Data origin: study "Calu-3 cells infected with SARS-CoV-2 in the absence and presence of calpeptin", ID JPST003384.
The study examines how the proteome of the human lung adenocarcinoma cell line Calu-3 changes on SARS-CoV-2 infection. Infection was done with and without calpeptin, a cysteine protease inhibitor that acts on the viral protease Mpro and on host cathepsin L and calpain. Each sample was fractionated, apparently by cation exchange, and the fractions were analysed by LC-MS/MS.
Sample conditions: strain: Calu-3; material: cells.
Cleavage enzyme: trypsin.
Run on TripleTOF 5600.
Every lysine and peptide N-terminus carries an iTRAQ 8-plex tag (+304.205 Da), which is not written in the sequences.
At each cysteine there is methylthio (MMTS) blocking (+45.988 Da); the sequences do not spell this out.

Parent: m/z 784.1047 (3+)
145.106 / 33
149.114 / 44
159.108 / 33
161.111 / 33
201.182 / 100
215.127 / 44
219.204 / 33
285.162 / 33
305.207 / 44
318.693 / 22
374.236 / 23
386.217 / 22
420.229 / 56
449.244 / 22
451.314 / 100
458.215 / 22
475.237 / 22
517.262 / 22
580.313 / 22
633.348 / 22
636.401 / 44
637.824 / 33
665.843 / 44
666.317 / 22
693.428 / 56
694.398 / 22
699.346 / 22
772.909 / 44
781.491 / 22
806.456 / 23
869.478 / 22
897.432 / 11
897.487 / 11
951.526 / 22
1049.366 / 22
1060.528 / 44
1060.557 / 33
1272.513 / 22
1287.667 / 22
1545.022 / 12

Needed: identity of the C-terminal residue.
K = lysine.

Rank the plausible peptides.
DRSSFYVNGLTLGGQK
Match confidence: secure, 99%

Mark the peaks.
449.24 is b5++, 451.31 is y1, 580.31 is b7++, 636.40 is y3, 665.84 is b9++, 693.43 is y4, 772.91 is b11++, 897.49 is b5, 1060.53 is b6